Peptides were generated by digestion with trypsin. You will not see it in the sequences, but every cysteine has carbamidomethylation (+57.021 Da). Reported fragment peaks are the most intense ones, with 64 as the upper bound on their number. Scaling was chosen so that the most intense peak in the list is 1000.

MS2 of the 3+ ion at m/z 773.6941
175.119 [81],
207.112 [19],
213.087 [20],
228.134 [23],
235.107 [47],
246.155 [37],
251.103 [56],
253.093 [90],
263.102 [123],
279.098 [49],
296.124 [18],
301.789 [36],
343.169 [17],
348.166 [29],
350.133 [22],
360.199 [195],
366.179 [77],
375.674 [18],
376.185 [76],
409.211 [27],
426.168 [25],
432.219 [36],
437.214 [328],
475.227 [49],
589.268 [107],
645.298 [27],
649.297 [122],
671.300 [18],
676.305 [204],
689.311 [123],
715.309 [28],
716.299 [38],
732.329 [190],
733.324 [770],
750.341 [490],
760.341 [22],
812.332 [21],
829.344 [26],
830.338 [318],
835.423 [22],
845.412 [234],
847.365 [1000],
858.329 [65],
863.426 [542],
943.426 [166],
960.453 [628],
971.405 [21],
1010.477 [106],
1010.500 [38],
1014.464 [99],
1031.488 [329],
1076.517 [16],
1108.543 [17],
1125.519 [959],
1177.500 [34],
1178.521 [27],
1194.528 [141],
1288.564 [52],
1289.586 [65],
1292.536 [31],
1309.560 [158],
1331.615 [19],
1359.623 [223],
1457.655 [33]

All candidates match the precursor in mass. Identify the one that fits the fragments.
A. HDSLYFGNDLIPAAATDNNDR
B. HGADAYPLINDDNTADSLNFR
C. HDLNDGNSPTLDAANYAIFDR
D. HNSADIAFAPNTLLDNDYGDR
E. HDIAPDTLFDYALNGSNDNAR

Best fit: E
Count of matched b and y ions: 2 for A, 2 for B, 4 for C, 3 for D and 22 for E.

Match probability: 0.99
Fragment ions: y1 = 175.119, int. YA-CO = 207.112, int. PD = 213.087, int. LN = 228.134, int. YA = 235.107, y2 = 246.155, int. DY-CO = 251.103, b2 = 253.093, int. FD = 263.102, int. DY = 279.098, y3-NH3 = 343.169, b3-H2O = 348.166, int. DYA = 350.133, y3 = 360.199, b3 = 366.179, b7^2 = 375.674, int. LFD = 376.185, int. FDY = 426.168, b8^2 = 432.219, b4 = 437.214, y4 = 475.227, y5 = 589.268, b6 = 649.297, b12-H2O^2 = 671.300, y6 = 676.305, int. PDTLFD = 689.311, y7-H2O = 715.309, y7-NH3 = 716.299, b7-H2O = 732.329, y7 = 733.324, b7 = 750.341, y8-H2O = 829.344, y8-NH3 = 830.338, b8-H2O = 845.412, y8 = 847.365, b8 = 863.426, y9-NH3 = 943.426, y9 = 960.453, b9 = 1010.500, y10-NH3 = 1014.464, y10 = 1031.488, b10 = 1125.519, y12-NH3 = 1292.536, y12 = 1309.560, b12 = 1359.623